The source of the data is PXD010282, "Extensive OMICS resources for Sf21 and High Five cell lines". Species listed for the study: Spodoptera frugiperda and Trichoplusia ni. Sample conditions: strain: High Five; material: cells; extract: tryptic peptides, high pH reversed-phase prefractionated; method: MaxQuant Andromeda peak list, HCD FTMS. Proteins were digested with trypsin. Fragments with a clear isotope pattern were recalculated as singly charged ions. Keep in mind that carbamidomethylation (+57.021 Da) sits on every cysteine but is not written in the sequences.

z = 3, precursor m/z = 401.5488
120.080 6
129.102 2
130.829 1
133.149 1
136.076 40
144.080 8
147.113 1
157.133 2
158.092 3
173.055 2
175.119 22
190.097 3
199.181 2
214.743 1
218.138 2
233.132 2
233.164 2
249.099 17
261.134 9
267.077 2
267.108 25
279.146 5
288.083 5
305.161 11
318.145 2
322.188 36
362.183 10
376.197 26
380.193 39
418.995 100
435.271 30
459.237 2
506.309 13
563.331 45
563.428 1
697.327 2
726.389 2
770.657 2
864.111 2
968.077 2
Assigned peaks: 120.080 [imm F]; 136.076 [imm Y]; 158.092 [y1-NH3+]; 175.119 [y1+]; 218.138 [y3++]; 249.099 [b2-H2O+]; 267.108 [b2+]; 305.161 [y2-NH3+]; 318.145 [int. PYG]; 322.188 [y2+]; 362.183 [b3-H2O+]; 380.193 [b3+]; 435.271 [y3+]; 459.237 [b4-H2O+]; 506.309 [y4+]; 563.331 [y5+]; 697.327 [b6+]; 726.389 [y6+]
Assignment: EHIPYGAIFR
Estimated confidence: 99%
Modified residues: none; Theoretical neutral mass: 1201.6244 Da; Bond coverage: 8 of 9